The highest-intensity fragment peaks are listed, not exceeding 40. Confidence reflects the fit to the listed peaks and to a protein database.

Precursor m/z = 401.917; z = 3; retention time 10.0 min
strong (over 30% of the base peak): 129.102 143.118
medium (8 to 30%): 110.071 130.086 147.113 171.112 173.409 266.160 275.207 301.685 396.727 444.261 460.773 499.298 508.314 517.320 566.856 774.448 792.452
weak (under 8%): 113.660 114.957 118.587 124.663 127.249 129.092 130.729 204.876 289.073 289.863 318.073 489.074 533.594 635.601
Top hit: AVLKGVHSHKK
ID confidence: very strong
PTMs: none; Backbone bonds with an ion: 7 of 10; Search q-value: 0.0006; Source protein: Large ribosomal subunit protein uL23 (RPL23A, P62750); Stretches of unproven order: G5-H7, S8-H9
Explained peaks: y1-H2O at 129.102, a2 at 143.118, y7 at 792.452, y9 2+ at 517.320, y9-H2O 2+ at 508.314, y1 at 147.113, Imm-H at 110.071, b2 at 171.112, y8 2+ at 460.773, y4 at 499.298, y1-NH3 at 130.086, y7 2+ at 396.727, y10 2+ at 566.856, int HK at 266.160, y2 at 275.207

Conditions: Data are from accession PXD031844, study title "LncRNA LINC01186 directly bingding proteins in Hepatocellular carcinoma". The sample comes from Homo sapiens. Sample details: strain: HepG2; material: cell lysate; extract: RNA pulldown, in-gel tryptic digest. Digestion of the proteins employed trypsin. Fragmentation was carried out by HCD, with Orbitrap Fusion as the instrument.